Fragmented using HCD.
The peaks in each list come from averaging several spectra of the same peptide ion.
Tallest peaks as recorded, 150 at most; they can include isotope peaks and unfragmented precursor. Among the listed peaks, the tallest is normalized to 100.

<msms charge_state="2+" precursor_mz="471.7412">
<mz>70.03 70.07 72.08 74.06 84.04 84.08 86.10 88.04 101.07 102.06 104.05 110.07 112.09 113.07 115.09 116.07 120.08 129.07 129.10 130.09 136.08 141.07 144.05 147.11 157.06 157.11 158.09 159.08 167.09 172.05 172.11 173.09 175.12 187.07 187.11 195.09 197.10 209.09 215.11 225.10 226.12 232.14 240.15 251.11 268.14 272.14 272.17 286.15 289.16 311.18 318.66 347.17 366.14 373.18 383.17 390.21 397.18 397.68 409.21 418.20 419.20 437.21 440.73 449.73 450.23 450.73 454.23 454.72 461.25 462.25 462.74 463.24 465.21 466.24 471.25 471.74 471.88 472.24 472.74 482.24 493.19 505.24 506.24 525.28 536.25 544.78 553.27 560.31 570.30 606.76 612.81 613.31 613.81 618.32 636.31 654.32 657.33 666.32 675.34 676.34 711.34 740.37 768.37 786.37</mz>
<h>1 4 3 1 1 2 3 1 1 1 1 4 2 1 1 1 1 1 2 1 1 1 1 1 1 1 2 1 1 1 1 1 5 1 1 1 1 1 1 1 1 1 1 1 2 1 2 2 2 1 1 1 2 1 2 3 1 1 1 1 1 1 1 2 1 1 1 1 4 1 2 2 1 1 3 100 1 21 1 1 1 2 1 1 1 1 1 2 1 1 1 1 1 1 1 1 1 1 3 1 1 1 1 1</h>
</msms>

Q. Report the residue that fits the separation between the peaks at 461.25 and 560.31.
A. Peak-to-peak difference 99.06; matches valine (V), residue mass 99.07.

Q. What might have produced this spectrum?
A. Q(-17.03)RDVATGGR
Reliability: very high

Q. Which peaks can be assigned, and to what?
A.
72.08,imm(V)
74.06,imm(T)
84.04,a1
88.04,imm(D)
112.09,imm(R-NH3)
141.07,internal TG-H2O
157.11,y1-H2O
158.09,y1-NH3
159.08,internal TG
173.09,internal AT
175.12,y1
215.11,y2-NH3
232.14,y2
240.15,a2
251.11,b2-NH3
268.14,b2
272.14,y3-NH3
289.16,y3
318.66,b6-H2O++
347.17,b7-H2O++
366.14,b3-NH3
373.18,y4-NH3
383.17,b3
390.21,y4
461.25,y5
462.25,y5 isotope
462.74,prec-H2O++
463.24,prec-H2O++ isotope
465.21,b4-NH3
471.74,prec++
472.24,prec++ isotope
472.74,prec++ 2nd isotope
482.24,b4
525.28,a5
536.25,b5-NH3
553.27,b5
560.31,y6
636.31,b6-H2O
654.32,b6
657.33,y7-H2O
675.34,y7
676.34,y7 isotope
711.34,b7
740.37,a8
768.37,b8

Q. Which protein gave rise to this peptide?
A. Large ribosomal subunit protein bL31 (rpmE, P0A7M9), residues 48 to 56.

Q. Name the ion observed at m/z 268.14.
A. Ion b2 is the peak at m/z 268.14: the first 2 residues (QR), charge 1+.

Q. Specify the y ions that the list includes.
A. y1, y2, y3, y4, y5, y6 and y7.